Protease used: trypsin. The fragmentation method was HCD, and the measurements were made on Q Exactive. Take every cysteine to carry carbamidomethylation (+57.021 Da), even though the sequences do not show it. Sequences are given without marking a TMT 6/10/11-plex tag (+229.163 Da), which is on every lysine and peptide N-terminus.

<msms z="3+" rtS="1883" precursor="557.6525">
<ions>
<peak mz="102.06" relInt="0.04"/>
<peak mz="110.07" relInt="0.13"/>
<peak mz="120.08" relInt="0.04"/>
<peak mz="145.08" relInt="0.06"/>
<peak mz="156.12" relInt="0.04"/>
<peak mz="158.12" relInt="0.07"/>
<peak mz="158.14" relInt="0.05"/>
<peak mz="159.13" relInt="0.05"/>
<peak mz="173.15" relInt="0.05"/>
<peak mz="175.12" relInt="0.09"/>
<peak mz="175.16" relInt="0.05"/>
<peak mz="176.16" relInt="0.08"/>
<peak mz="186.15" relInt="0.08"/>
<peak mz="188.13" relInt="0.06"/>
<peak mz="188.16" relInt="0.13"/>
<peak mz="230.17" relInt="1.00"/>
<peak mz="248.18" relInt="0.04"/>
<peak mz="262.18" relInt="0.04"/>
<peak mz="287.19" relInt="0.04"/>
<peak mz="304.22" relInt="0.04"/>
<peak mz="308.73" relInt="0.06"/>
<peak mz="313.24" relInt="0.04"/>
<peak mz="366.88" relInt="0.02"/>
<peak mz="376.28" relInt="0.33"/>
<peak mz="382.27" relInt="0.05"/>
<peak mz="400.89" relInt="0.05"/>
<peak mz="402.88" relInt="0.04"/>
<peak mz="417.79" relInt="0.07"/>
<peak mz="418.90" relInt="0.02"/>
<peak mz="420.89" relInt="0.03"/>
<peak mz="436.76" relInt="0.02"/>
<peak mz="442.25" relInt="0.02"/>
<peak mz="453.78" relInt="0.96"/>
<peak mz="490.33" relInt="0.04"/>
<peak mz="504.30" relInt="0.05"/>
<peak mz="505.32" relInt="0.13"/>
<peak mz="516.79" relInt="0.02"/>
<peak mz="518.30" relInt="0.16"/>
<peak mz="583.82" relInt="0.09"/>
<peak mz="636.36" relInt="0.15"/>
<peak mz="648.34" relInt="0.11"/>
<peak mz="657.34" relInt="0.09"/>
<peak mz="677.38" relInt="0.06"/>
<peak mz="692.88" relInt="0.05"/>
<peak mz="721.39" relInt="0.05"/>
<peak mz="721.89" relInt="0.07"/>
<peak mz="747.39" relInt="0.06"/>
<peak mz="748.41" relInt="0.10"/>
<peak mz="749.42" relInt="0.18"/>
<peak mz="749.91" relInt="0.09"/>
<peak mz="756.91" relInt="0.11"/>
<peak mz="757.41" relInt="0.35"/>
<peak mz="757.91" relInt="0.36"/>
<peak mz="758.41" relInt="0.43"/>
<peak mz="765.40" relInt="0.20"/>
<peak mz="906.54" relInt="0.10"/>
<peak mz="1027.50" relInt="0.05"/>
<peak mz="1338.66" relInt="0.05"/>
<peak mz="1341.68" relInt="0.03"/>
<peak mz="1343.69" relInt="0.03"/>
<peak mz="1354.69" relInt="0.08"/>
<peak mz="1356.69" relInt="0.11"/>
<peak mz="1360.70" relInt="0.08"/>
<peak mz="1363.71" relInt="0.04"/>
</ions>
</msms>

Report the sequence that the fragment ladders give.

The 3+ precursor ion, m/z 557.6525, has neutral mass 1669.936 Da.

We read the y series from the C-terminus, starting from water plus a proton (19.018):
y1 376.28: +357.26 = K(+229.16)
y2 505.32: +129.04 = E
y3 636.36: +131.04 = M
y4 765.40: +129.04 = E
y6 1027.50: +262.10 = possibly D + F, or M + M
What remains between the final y ion and the whole peptide (MH+)? 643.44 = possibly G + K(+229.16), after taking off the terminal +229.16

b series, N-terminal end first, starting from the mass of a proton (1.007):
b1 287.19: +286.18 = G with the terminal +229.16
b? 906.54: +619.35 = an open gap

Joining the ladders at b 287.19 and y 1027.50: 357.26 = K(+229.16)

These steps get as far as GK<gap 262.10>EMEK, leaving the gaps open.

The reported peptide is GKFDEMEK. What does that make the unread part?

Gap 262.10 -> FD (262.095)
Calculated mass 1669.932 Da; observed 1669.936 Da.

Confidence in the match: confident, 99%
Annotated peaks:
m/z 376.28: y1
m/z 505.32: y2
m/z 636.36: y3
m/z 765.40: y4
m/z 1027.50: y6
m/z 692.88: y7++
m/z 287.19: b1
m/z 906.54: b4
m/z 453.78: b4++
m/z 518.30: b5++
m/z 583.82: b6++
m/z 648.34: b7++
m/z 747.39: y4-H2O
m/z 102.06: imm E
m/z 120.08: imm F
m/z 230.17: cleaved tag